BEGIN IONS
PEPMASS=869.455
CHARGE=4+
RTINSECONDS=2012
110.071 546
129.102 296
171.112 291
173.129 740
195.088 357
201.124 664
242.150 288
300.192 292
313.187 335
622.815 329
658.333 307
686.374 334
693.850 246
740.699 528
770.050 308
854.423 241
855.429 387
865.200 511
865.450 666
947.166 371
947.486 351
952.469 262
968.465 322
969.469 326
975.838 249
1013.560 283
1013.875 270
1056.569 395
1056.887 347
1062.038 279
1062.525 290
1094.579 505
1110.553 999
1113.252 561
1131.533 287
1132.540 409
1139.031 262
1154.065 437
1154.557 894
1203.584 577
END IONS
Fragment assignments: y12++ (686.374), y28+++ (975.838), y30+++ (1056.569), y32+++ (1113.252), b2 (195.088), parent-NH3++++ (865.200), imm H (110.071), parent-NH3++++ isotope (865.450)
Potential peptides:
1) HGLEISPSSVRPGDSVLLSGDLGRHGMTIMSLR (0.60)
Measured neutral mass: 3473.791 Da

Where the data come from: Sample: Akkermansia muciniphila ATCC BAA-835. Recorded for this sample: strain: MucT (ATCC BAA-835); material: cells; medium: basal medium; treatment: vehicle control; time: 12 h. Enzyme used for proteolysis: trypsin. For these measurements the instrument was Orbitrap Exploris 480 and fragmentation was done by HCD.